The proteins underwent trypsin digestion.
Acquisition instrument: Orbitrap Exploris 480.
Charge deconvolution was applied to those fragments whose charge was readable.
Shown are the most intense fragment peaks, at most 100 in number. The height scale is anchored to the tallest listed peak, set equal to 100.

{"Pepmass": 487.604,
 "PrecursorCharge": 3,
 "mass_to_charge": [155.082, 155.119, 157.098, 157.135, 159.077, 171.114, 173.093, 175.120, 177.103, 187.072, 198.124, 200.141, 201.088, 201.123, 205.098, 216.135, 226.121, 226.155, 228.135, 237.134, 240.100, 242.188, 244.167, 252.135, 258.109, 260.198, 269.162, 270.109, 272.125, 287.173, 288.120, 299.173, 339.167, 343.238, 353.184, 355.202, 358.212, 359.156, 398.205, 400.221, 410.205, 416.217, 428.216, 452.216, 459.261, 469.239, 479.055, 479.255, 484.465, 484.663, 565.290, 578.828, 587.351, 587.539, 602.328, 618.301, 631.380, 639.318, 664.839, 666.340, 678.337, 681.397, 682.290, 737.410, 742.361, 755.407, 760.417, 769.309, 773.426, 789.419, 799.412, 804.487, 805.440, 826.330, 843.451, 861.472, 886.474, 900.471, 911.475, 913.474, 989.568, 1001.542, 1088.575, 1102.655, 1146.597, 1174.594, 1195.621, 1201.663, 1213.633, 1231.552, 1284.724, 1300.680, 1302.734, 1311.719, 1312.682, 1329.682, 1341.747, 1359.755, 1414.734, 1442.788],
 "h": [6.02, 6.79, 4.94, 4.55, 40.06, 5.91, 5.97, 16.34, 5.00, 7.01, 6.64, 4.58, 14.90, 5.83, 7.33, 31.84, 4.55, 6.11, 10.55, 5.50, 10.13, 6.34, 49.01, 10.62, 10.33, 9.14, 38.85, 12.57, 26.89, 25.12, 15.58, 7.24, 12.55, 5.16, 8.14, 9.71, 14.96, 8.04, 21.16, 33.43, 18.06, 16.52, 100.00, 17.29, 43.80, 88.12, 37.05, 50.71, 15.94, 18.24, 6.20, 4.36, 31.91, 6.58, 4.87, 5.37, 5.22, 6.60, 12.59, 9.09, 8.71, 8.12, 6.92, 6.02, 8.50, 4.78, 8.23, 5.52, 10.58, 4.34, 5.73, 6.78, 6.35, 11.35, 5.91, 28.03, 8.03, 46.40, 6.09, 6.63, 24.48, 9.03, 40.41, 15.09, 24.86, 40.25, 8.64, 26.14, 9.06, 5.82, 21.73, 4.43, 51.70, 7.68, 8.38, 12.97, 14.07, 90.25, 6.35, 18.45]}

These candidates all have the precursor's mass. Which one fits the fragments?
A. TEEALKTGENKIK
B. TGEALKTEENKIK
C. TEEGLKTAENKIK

B, peptide TGEALKTEENKIK. For the b and y ions, the match counts are 3 for A, 12 for B and 3 for C.

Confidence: firm, 99%
Marked peaks: 1359.755 -> y12+; 1302.734 -> y11+; 159.077 -> b2+; 587.351 -> y10++; 861.472 -> y7+; 989.568 -> y8+; 1284.724 -> y11-H2O+; 288.120 -> b3+; 1102.655 -> y9+; 1341.747 -> y12-H2O+; 270.109 -> b3-H2O+; 258.109 -> GEA internal; 240.100 -> GEA-H2O internal; 260.198 -> y2+; 760.417 -> y6+; 359.156 -> b4+; 242.188 -> y2-H2O+; 631.380 -> y5+; 343.238 -> LKT internal